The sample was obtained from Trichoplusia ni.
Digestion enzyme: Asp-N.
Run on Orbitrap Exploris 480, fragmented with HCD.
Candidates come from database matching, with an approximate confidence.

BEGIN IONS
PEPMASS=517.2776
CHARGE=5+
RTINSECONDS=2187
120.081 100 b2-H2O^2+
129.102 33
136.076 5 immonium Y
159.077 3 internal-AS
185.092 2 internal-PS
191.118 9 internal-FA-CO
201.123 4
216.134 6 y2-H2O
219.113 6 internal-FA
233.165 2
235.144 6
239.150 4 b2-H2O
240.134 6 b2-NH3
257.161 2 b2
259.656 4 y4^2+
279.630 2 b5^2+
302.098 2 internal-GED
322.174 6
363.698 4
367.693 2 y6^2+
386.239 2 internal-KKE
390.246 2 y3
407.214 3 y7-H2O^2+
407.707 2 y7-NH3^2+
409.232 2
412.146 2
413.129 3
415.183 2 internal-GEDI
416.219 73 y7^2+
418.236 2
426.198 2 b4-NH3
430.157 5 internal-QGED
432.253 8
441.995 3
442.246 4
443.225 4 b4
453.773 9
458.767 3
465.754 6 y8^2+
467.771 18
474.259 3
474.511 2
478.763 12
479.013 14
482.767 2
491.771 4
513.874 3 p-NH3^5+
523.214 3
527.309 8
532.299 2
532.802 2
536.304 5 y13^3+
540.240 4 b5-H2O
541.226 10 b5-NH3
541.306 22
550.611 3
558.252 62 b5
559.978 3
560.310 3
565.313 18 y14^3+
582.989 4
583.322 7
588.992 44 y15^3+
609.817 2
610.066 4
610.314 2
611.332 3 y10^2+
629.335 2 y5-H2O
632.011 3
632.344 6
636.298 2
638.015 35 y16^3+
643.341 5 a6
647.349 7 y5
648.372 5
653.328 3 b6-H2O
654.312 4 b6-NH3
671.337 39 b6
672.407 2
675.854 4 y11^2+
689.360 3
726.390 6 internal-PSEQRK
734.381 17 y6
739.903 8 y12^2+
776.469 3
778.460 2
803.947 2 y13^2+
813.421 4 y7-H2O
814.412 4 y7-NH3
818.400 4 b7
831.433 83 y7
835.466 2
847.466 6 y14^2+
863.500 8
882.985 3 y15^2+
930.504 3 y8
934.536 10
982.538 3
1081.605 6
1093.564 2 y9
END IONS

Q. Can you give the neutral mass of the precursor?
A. The calculation (m/z − 1.00728) × 5 returns 2581.352 Da.

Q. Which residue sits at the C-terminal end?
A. S (serine).

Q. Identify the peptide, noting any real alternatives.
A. KQGEDIFASKKEKYVPSEQRKS 99%

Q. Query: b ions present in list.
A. b2, b4, b5, b6 and b7.

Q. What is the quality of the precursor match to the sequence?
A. Theoretical m/z = 517.2773, thus error = +0.6 ppm.

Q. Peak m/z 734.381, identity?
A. m/z 734.381 is y6: the last 6 residues (SEQRKS), charge 1+.

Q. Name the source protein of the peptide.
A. Large ribosomal subunit protein eL6 (LOC113503104, A0A7E5WJ27), residues 208 to 229.